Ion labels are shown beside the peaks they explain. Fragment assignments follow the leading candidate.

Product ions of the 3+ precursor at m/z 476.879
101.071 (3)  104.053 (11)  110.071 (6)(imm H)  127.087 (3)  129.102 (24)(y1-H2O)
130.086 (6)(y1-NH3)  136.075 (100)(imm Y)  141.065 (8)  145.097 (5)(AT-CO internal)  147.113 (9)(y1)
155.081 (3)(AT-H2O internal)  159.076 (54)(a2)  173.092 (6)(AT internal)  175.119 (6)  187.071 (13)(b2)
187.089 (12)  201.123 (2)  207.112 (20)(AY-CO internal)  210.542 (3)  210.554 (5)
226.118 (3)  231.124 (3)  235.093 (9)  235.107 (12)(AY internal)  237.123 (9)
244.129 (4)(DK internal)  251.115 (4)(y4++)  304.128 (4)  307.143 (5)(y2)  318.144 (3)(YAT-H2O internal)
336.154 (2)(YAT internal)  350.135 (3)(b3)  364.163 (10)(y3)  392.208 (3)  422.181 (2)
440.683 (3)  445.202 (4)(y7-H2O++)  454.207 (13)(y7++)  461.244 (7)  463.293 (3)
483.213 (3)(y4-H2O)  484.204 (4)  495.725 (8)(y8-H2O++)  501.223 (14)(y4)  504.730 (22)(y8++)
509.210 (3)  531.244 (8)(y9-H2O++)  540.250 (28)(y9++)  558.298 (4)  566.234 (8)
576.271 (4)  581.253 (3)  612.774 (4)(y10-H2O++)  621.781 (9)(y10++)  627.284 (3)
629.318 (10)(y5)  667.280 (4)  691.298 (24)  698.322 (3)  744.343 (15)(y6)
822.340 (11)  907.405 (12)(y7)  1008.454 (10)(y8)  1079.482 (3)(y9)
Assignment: DAYATYDKHGC(cam)K
Reliability: firm, 99%
Order not fixed by the main ion series: D1-A2

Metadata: Sample source (organism): Actinia fragacea. Recorded for this sample: material: nematocysts; extract: SDT buffer protein extract, trypsin digest. The protease here was trypsin. For these measurements the instrument was Q Exactive HF.